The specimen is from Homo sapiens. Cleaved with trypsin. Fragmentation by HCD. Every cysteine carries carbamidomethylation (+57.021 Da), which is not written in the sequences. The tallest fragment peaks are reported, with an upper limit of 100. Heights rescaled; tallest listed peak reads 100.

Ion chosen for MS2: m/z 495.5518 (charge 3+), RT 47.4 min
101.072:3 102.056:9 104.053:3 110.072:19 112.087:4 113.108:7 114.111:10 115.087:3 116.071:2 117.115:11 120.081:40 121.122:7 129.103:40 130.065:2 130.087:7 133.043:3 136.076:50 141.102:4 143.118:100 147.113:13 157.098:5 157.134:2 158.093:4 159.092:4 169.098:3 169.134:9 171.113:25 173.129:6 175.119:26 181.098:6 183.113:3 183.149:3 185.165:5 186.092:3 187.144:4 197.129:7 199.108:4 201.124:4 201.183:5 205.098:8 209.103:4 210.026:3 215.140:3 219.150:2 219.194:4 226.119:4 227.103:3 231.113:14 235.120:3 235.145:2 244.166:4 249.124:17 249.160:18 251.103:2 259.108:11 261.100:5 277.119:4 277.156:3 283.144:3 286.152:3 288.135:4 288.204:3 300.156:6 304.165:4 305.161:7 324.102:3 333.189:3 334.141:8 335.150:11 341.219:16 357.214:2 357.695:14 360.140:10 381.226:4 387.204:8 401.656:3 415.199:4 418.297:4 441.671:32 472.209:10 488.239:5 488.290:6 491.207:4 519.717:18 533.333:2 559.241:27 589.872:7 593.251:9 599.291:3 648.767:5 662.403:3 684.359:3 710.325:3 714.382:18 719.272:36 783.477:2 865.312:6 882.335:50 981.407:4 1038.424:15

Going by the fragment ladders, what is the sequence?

The neutral mass calculated from the precursor m/z 495.5518 and charge 3+ is 1483.634 Da.

y ions in order from the C-terminus, measured from water plus a proton (19.018):
y1 175.119: +156.101 = R
y2 335.150: +160.031 = C(+57.02)
y3 472.209: +137.059 = H
y4 559.241: +87.032 = S
y5 719.272: +160.031 = C(+57.02)
y6 882.335: +163.063 = Y
y7 981.407: +99.072 = V
y8 1038.424: +57.017 = G
Last y -> MH+ (whole peptide): 446.22 = an unread stretch

b-ion series, N-terminus onward, starting at 1.007 (a proton):
b2 171.113: +170.106 = a gap that fits A + V, or G + L/I (order open)
b3 300.156: +129.043 = E

Joining the ladders at b 300.156 and y 1038.424: 147.07 = F

Reading, N- to C-terminus: [170.106 Da]EFGVYCSHCR (unresolved stretches are given as masses).

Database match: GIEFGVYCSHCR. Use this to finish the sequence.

170.106 Da is GI, whose residues add up to 170.106.
Total: 1483.634 Da calculated, 1483.634 Da from the precursor.

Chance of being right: 0.99
Fragment matches:
a2: 143.118
y6: 882.335
Y immonium: 136.076
GV-CO internal: 129.103
F immonium: 120.081
y5: 719.272
y6 2+: 441.671
y4: 559.241
y1: 175.119
b2: 171.113
H immonium: 110.072
y8 2+: 519.717
EF-CO internal: 249.124
y8: 1038.424
y2: 335.150
EF-H2O internal: 259.108
y3: 472.209
y5 2+: 360.140
E immonium: 102.056
y9 2+: 593.251
EFG internal: 334.141
FG internal: 205.098
b3: 300.156
y6-NH3: 865.312
GV internal: 157.098
y10-H2O 2+: 648.767
y7: 981.407
y7 2+: 491.207
FGV internal: 304.165
R-NH3 immonium: 112.087
EF internal: 277.119
y1-NH3: 158.093
YC internal: 324.102
C(cam) immonium: 133.043